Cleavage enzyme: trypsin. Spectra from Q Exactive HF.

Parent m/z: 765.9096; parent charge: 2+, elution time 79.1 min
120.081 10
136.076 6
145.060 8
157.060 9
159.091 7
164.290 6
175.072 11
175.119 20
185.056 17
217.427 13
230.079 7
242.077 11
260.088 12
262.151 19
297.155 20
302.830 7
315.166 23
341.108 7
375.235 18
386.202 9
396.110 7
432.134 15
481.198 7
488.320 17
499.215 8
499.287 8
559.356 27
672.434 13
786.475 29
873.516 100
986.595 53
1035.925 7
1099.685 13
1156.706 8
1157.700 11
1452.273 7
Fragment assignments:
  145.060 internal SG
  175.072 a2
  175.119 y1
  185.056 b2-H2O
  230.079 internal GN(deam)G
  242.077 b3-H2O
  260.088 b3
  262.151 y2
  297.155 internal LSN-H2O
  315.166 internal LSN
  375.235 y3
  386.202 internal SNLA
  432.134 b5
  488.320 y4
  559.356 y5
  672.434 y6
  786.475 y7
  873.516 y8
  986.595 y9
  1099.685 y10
  1156.706 y11
  1157.700 y11 13C
First choice: N(deam)SGN(deam)GLLSNLALLSR
Estimated confidence: confident
Other possibilities: none close
Chemical formula: C64H111N19O24
Precursor error: -0.2 ppm
Matched intensity: 81%
Bonds covered: 12 of 14
Taxon: Planoprotostelium fungivorum